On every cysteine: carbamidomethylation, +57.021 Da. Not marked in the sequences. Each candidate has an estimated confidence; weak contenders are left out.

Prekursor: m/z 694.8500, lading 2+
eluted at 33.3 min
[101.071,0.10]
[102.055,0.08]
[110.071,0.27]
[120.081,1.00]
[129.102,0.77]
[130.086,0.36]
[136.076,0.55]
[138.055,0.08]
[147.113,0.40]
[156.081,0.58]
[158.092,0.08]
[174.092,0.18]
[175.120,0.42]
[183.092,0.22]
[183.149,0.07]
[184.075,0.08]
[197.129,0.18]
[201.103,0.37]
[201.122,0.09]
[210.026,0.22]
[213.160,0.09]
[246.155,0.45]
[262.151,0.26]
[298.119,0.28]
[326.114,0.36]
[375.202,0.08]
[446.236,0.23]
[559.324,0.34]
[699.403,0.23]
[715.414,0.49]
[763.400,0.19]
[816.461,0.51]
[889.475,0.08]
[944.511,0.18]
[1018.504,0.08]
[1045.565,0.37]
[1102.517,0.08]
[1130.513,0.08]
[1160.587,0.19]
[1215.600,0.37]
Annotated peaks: 175.120 (y(1) +R), 246.155 (y(2) +A), 375.202 (y(3) +E), 446.236 (y(4) +A), 559.324 (y(5) +I), 715.414 (y(7) +GV), 816.461 (y(8) +T), 944.511 (y(9) +Q), 1045.565 (y(10) +T), 1160.587 (y(11) +D), 158.092 (y(1)-NH3), 326.114 (b(2)-H2O), 201.103 (a(1)), 101.071 (Imm-Q), 102.055 (Imm-E)
Ranking:
#1 (ac)-WDTQTGVIAEAR (prob. 0.90)
Precursor error: +8.8 ppm
Protein: Dynein axonemal heavy chain 17 (DNAH17, Q9UFH2)
Location: 4384-4395
Protein's organism: Homo sapiens
Stretches of unproven order: G6-V7

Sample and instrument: The biological source of the sample is Homo sapiens. Digested with trypsin. Fragment ions were generated by HCD.